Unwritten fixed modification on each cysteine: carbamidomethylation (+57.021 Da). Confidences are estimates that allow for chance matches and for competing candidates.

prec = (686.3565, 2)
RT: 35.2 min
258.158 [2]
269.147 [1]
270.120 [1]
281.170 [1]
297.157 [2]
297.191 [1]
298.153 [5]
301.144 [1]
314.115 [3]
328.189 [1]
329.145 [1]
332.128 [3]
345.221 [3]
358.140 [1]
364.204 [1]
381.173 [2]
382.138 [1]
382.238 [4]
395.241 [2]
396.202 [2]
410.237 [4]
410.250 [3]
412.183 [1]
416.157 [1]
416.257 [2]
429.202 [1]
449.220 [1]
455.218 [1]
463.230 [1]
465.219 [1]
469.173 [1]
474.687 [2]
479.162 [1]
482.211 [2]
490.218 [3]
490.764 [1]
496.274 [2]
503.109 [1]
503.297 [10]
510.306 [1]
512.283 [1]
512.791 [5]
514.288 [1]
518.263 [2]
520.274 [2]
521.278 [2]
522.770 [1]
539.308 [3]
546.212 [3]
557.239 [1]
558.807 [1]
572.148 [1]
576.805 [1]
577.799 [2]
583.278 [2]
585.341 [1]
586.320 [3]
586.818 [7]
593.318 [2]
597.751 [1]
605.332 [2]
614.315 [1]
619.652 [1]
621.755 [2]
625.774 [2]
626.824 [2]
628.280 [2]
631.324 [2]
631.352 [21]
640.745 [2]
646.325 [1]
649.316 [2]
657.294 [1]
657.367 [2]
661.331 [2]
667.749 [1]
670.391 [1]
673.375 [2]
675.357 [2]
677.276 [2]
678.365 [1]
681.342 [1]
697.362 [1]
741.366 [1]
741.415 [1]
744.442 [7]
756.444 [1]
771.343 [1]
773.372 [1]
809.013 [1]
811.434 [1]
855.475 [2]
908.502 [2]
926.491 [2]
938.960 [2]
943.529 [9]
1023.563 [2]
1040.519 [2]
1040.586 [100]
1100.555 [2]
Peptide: EAMPAQLQSALGR
Est. probability: 0.99
Runners-up: none
Theoretical neutral mass: 1370.6976 Da
Mass error: +0.6 ppm
Matched intensity: 56%
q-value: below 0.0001
From protein: Acyl-CoA thioesterase I/lysophospholipase (CCNA_01836, A0A0H3C7J0)
Residues: 50-62
Taxon: Caulobacter vibrioides
Order taken from the database: E1-A2, A5-Q6, L11-R13
Annotation: 297.157 is internal-PAQ, 314.115 is b3-18, 332.128 is b3, 345.221 is y3, 364.204 is y7-17^2, 416.257 is y4, 482.211 is b5-18, 503.297 is y5, 512.283 is y10-17^2, 577.799 is y11-17^2, 586.320 is y11^2, 614.315 is y6-17, 628.280 is b6, 631.352 is y6, 741.366 is b7, 744.442 is y7, 855.475 is y8-17, 926.491 is y9-17, 943.529 is y9, 1023.563 is y10-17, 1040.586 is y10

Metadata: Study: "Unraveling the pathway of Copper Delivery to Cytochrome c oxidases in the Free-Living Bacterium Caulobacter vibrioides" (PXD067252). Material from Caulobacter vibrioides NA1000 was analysed. Experimental condition: strain: NA1000; material: whole cells. The sample was digested using trypsin. Measurements were performed with timsTOF Pro as the instrument.